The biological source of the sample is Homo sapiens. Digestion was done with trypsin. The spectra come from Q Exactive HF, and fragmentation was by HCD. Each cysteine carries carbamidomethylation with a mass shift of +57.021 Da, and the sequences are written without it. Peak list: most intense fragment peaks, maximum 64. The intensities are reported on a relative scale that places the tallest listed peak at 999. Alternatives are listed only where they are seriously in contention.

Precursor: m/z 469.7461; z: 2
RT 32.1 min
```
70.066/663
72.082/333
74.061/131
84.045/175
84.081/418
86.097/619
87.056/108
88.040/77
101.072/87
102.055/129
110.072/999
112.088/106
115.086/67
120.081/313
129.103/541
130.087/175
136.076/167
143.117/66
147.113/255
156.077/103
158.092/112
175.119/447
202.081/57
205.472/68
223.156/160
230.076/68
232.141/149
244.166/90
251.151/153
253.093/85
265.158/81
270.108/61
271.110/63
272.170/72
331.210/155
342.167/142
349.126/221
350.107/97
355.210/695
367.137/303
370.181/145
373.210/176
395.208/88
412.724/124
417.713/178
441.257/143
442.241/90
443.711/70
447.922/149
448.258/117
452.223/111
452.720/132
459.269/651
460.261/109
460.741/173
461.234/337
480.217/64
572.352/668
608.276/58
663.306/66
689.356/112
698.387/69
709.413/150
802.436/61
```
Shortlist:
- NDHIQVGR, almost certain, 99%
PTMs: none
Calculated monoisotopic mass: 937.4730 Da
Precursor mass error: +5.0 ppm
Backbone bonds with an ion: 7 of 7
From protein: DnaJ homolog subfamily C member 10 (DNAJC10, Q8IXB1)
Residues: 393-400
Taxon: Homo sapiens
Explained peaks: immonium V 72.082, immonium Q-17 84.045, immonium L/I 86.097, a1 87.056, immonium D 88.040, immonium Q 101.072, immonium H 110.072, immonium R-17 112.088, y1-17 158.092, y1 175.119, a2 202.081, HI-28 internal 223.156, b2 230.076, y2 232.141, HI internal 251.151, DH internal 253.093, y3 331.210, b3-18 349.126, b3-17 350.107, y6^2 355.210, b3 367.137, y7^2 412.724, y4-18 441.257, y4-17 442.241, a4 452.223, y4 459.269, p-18^2 460.741, p-17^2 461.234, b4 480.217, y5 572.352, b5 608.276, y6 709.413